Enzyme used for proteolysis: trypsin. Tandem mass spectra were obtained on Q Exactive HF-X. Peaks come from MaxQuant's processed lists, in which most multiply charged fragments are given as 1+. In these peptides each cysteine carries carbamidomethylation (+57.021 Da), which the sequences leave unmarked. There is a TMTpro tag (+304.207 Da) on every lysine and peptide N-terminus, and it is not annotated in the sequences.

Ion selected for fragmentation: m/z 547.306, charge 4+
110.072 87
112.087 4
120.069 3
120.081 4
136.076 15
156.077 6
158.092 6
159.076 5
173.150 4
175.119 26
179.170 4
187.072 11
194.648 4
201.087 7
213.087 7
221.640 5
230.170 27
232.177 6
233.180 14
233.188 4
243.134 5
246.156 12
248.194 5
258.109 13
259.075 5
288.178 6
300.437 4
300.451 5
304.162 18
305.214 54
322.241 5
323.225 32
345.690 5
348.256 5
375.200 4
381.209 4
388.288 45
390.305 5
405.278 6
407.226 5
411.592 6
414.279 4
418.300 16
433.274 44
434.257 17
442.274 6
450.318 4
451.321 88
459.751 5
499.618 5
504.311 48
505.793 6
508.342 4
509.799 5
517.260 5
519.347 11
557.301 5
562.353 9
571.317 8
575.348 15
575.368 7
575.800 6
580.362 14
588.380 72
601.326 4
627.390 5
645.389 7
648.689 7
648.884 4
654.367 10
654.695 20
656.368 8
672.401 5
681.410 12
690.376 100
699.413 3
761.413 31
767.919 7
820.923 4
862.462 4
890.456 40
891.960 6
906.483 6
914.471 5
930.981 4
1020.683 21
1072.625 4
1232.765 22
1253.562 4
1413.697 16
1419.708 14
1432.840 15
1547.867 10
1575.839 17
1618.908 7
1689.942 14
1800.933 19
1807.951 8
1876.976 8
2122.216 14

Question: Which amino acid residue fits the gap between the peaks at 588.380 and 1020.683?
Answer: Taking the difference yields 432.303, in agreement with lysine (K) with a TMTpro tag, residue mass 432.302.

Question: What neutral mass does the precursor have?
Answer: 2185.195 Da, calculated as (m/z − 1.00728) × 4.

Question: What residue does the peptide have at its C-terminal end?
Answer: Residue: lysine (K).

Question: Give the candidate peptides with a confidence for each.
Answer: QAADAEM[Oxidation]EKHK
ID confidence: 0.99

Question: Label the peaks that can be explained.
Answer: y1 (451.321), y2 (588.380), y3 (1020.683), y4^2 (575.368), y5^2 (648.884), y7^3 (499.618), b1 (433.274), b2 (504.311), b3 (575.348), b4 (690.376), b5 (761.413), b6 (890.456), y5-CH4SO (1232.765), y7-CH4SO (1432.840), y8-CH4SO (1547.867), y9-CH4SO (1618.908), y10-CH4SO (1689.942), a1 (405.278), a6 (862.462), int(AD-CO) (159.076), int(AD) (187.072), int(AE) (201.087), int(AAD) (258.109), int(EK) (562.353), int(EKH) (699.413), imm. H (110.072), cleaved tag (305.214)

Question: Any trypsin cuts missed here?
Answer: 1, after K9.

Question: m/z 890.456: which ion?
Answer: You are looking at b6 at m/z 890.456, which corresponds to the first 6 residues (QAADAE), charge 1+.